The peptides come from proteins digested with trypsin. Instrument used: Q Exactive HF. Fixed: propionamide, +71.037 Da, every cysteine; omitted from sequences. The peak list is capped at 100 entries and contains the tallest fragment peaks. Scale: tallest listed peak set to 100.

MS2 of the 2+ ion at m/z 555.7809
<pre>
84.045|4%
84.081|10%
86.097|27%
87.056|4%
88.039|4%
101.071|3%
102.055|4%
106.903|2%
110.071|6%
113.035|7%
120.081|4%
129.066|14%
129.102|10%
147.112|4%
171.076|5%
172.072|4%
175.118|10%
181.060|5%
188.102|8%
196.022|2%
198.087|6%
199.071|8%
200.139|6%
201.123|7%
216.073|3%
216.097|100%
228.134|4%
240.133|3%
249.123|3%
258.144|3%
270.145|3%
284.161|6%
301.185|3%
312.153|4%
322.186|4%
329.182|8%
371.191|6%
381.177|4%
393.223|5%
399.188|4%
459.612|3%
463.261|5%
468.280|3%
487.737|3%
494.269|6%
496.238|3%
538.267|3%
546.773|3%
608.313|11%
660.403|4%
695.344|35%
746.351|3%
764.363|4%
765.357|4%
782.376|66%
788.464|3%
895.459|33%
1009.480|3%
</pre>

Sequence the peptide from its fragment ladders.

At charge 2+, a precursor m/z of 555.7809 gives a neutral mass of 1109.547 Da.

y series (read from the C-terminus; start 19.018, water plus a proton):
y1 175.118: +156.100 = R
y2 322.186: +147.068 = F
y3 393.223: +71.037 = A
y4 494.269: +101.046 = T
y5 608.313: +114.044 = N
y6 695.344: +87.031 = S
y7 782.376: +87.032 = S
y8 895.459: +113.083 = L/I
From the last y ion to the intact peptide (MH+): 215.10 = a mass that would fit N + T, or Q + S

b ions, from the N-terminus, starting at a proton (1.007):
b2 216.097: +215.090 = a mass that would fit N + T, or Q + S
b3 329.182: +113.085 = L/I

Combined: [gap 215.090]LSSNTAFR. These steps give only the mass of each gap. I and L are not distinguished.

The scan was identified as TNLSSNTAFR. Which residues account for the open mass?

215.090 = TN (calculated 215.091)
Peptide mass: 1109.547 Da (calculated).

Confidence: very high, 99%
Ion assignments: 86.097: Imm-L/I | 87.056: Imm-N | 120.081: Imm-F | 175.118: y1 | 188.102: a2 | 198.087: b2-18 | 199.071: b2-17 | 200.139: NL-28 internal | 201.123: LS internal | 216.097: b2 | 228.134: NL internal | 301.185: a3 | 312.153: b3-17 | 322.186: y2 | 329.182: b3 | 393.223: y3 | 399.188: b4-17 | 494.269: y4 | 546.773: prec-18^2 | 608.313: y5 | 695.344: y6 | 764.363: y7-18 | 782.376: y7 | 895.459: y8